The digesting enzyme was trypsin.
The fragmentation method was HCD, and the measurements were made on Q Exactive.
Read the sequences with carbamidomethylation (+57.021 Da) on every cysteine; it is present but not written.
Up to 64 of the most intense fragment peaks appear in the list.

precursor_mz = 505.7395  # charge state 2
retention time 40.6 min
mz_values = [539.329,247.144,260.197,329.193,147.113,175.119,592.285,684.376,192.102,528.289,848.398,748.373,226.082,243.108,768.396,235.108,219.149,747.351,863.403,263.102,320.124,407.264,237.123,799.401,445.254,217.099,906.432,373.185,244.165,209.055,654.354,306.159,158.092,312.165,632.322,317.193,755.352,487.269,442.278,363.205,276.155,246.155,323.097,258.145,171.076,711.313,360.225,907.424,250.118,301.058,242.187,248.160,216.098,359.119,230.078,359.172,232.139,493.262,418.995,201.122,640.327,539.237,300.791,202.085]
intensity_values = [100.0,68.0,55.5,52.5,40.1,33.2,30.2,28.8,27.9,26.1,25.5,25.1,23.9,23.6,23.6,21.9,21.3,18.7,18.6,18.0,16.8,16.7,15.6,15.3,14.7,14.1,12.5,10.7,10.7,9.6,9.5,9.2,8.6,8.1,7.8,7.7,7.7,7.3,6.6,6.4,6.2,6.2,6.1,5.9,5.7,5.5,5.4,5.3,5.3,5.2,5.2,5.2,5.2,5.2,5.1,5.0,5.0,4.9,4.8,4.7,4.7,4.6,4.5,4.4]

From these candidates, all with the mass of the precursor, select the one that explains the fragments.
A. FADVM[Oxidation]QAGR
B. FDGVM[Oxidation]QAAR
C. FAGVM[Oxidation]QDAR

Answer B: FDGVM[Oxidation]QAAR.

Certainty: confident
Annotation:
m/z 175.119: y1
m/z 592.285: y5
m/z 684.376: y7-CH4SO
m/z 528.289: y5-CH4SO
m/z 748.373: y7
m/z 235.108: a2
m/z 863.403: y8
m/z 263.102: b2
m/z 320.124: b3
m/z 799.401: y8-CH4SO
m/z 445.254: y4
m/z 158.092: y1-NH3
m/z 317.193: y3
m/z 246.155: y2
Likely also present: NQNDPLPGR [z=2] - y2 232.139, b2 243.108, y3 329.193, y4 442.278, y5 539.329, y6 654.354, y7 768.396